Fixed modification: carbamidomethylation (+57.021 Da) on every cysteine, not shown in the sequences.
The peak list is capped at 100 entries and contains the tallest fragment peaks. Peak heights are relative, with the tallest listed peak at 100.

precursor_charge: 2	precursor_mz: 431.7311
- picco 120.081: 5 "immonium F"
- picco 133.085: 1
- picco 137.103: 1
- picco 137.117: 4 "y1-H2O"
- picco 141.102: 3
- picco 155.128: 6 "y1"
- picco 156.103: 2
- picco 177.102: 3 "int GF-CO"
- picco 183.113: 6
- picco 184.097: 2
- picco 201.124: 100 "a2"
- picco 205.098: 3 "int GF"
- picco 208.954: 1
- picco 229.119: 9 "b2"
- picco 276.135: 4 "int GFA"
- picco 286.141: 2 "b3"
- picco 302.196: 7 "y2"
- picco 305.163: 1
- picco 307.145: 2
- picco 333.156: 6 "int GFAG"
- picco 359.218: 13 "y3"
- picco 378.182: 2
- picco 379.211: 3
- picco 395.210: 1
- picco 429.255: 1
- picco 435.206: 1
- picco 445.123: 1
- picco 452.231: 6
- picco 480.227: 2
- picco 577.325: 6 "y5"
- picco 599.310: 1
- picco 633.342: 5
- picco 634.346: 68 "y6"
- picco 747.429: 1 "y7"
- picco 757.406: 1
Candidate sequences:
  DLGFAGFK[Label:13C(6)15N(2)]: 0.99
Mods: a heavy SILAC label on K8 | Elemental formula: C35[13C]6H59N7[15N]2O11 | Matched intensity: 84% | Bond coverage: 6 of 7 | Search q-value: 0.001 | Protein match: Glucans biosynthesis protein G (mdoG, P67556) | Location: 127-134 | Measured neutral mass: 861.448 Da | Order not shown by the fragments: F4-A5

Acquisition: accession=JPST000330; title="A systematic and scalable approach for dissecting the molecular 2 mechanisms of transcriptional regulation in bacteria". The sample under study is from Escherichia coli. Digest: trypsin. The instrument was LTQ Orbitrap Elite, and the fragmentation method was HCD.